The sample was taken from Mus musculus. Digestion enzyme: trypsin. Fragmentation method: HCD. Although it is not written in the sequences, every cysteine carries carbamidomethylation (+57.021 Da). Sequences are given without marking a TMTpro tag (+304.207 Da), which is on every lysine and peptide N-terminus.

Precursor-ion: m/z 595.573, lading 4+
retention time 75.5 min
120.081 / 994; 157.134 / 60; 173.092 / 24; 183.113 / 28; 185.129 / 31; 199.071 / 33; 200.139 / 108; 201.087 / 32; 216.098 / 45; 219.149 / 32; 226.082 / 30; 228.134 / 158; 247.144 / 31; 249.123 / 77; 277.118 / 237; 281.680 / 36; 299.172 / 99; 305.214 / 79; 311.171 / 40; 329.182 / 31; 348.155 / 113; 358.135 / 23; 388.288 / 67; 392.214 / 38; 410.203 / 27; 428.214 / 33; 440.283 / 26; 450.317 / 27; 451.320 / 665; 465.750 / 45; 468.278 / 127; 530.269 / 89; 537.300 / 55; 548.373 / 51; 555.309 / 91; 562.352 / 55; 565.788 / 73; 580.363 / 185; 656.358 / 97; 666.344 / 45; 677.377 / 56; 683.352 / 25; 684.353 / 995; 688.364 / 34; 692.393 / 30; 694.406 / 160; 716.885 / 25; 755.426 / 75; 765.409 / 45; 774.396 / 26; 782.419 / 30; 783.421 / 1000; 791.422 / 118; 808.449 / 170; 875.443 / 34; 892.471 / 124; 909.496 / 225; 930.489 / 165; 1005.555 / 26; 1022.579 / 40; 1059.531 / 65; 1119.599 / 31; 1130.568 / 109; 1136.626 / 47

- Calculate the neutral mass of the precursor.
  That works out to 2378.263 Da: (m/z − 1.00728) × 4.

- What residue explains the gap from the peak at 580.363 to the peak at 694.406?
  They sit 114.043 apart, and that matches asparagine (N) (residue mass 114.043).

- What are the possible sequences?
  YSEVFEAINITNNEK
Probability correct: 0.99

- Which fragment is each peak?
  783.421 -> b4 | 684.353 -> b3 | 120.081 -> immonium F | 451.320 -> y1 | 277.118 -> int. FE | 909.496 -> y5 | 580.363 -> y2 | 808.449 -> y4 | 930.489 -> b5 | 694.406 -> y3 | 228.134 -> int. IN | 468.278 -> b1 | 892.471 -> y5-NH3 | 791.422 -> y4-NH3 | 348.155 -> int. FEA | 1130.568 -> b7 | 200.139 -> int. IN-CO | 299.172 -> int. AIN | 656.358 -> a3 | 555.309 -> b2 | 305.214 -> tag ion | 249.123 -> int. FE-CO | 755.426 -> a4 | 1059.531 -> b6 | 157.134 -> int. AI-CO | 677.377 -> y3-NH3 | 537.300 -> b2-H2O | 562.352 -> y2-H2O | 1136.626 -> y7 | 216.098 -> int. TN | 765.409 -> b4-H2O | 666.344 -> b3-H2O | 1022.579 -> y6 | 311.171 -> int. NIT-H2O | 281.680 -> y2-H2O^2 | 428.214 -> int. EAIN | 219.149 -> int. VF-CO | 201.087 -> int. EA | 247.144 -> int. VF | 329.182 -> int. NIT | 1119.599 -> y7-NH3 | 185.129 -> int. AI | 1005.555 -> y6-NH3 | 440.283 -> a1 | 716.885 -> y10-NH3^2 | 173.092 -> int. EA-CO | 358.135 -> int. NNE

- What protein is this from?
  Casein kinase II subunit alpha (Csnk2a1, Q60737), residues 50 to 64.

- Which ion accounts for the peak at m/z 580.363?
  That's y2 at m/z 580.363, in other words the last 2 residues (EK), charge 1+.

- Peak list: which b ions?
  b1, b2, b3, b4, b5, b6 and b7.

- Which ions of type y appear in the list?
  y1, y2, y3, y4, y5, y6 and y7.